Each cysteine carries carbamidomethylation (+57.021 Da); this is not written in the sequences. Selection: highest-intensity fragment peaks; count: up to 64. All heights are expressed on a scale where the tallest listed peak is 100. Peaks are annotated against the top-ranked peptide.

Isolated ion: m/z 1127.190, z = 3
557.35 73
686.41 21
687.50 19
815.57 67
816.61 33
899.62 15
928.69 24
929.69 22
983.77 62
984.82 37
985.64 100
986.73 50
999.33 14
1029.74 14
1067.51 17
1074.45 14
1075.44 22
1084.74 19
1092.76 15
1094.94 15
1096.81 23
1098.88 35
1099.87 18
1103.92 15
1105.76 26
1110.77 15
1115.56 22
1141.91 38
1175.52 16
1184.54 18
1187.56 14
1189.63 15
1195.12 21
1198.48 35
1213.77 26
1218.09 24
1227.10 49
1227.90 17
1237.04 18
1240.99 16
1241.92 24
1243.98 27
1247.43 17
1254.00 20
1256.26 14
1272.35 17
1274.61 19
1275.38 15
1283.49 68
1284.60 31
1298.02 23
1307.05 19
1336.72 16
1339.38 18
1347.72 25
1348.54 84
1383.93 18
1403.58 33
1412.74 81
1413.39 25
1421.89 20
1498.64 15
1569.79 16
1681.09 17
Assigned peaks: 557.35 y5; 686.41 y6; 815.57 y7; 928.69 y8; 985.64 y9; 1098.88 y10; 1213.77 y11; 1298.02 y22++; 1348.54 y23++; 1383.93 y24++; 899.62 b8; 1141.91 b19++; 1198.48 b20++; 1283.49 b22++; 1347.72 b23++; 816.61 y7 isotope; 986.73 y9 isotope; 1099.87 y10 isotope
Best hit: IEEEIATLDDEDKEM[Oxidation]FLEDLGIEEPGLDR
How sure: 90%
Close rivals: none found
Modifications: oxidation on M15; Monoisotopic mass: 3378.5548 Da; Bonds covered: 11 of 28; Protein match: Ribosome-binding ATPase YchF (ychF, A0A0H3K6X1); Protein positions: 242-270; Species: Staphylococcus aureus; Neutral mass: 3378.548 Da

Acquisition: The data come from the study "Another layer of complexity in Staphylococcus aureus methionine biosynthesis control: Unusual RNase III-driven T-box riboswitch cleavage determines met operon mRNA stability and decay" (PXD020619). The sample was obtained from Staphylococcus aureus subsp. aureus str. Newman. Experimental condition: strain: Newman; material: cells; medium: chemically defined medium without methionine; treatment: methionine addition after methionine deprivation; dose: 10 mM methionine; time: 60 min after methionine addition; method: Orbitrap Elite, label-free. Protein digestion was performed with trypsin. Precursors were fragmented using CID. Fragments were measured at unit resolution, so match them within 0.5 m/z.